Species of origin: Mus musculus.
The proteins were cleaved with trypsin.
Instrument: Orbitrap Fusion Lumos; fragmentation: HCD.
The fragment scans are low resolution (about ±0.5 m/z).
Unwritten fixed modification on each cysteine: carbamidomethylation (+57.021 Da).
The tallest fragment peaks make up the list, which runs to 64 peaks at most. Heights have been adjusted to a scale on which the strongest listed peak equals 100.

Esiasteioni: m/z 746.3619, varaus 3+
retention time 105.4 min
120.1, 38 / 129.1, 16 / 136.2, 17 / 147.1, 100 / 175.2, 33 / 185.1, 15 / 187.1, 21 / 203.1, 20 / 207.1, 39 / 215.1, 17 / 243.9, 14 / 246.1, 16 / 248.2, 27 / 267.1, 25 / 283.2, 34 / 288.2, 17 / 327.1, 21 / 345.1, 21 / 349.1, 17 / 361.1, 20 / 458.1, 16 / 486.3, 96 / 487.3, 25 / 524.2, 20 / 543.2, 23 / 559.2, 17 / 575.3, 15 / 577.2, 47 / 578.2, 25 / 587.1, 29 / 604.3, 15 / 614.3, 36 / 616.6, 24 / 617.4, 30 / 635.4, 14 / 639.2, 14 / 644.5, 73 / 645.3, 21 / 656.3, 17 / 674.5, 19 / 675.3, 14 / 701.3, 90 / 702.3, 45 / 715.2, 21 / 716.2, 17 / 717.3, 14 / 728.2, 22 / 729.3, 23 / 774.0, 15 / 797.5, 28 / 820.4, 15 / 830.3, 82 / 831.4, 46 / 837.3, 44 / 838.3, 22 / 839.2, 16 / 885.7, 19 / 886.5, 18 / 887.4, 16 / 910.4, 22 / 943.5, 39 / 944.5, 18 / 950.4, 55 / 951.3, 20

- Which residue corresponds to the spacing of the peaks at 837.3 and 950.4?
  Between the peaks lies a gap of 113.1, matching leucine or isoleucine (L/I), for which the residue mass is 113.1.

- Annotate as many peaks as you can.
  175.2 [y1]; 288.2 [y2]; 486.3 [y4]; 243.9 [y4^2+]; 614.3 [y5]; 701.3 [y6]; 830.3 [y7]; 943.5 [y8]; 644.5 [y11^2+]; 577.2 [b5]; 837.3 [b7]; 950.4 [b8]; 524.2 [b9^2+]; 267.1 [a2]; 120.1 [Imm-F]; 136.2 [Imm-Y]; 487.3 [y4 13C]; 702.3 [y6 13C]; 831.4 [y7 13C]; 838.3 [b7 13C]; 944.5 [y8 13C]; 951.3 [b8 13C]

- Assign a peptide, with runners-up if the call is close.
  M(+15.99)FPNAPYLPSCLESQPTIR
P(correct): 0.99

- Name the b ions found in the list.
  b5, b7, b8 and b9.

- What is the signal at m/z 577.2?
  m/z 577.2 is assigned as b5, that is, the first 5 residues (MFPNA), charge 1+.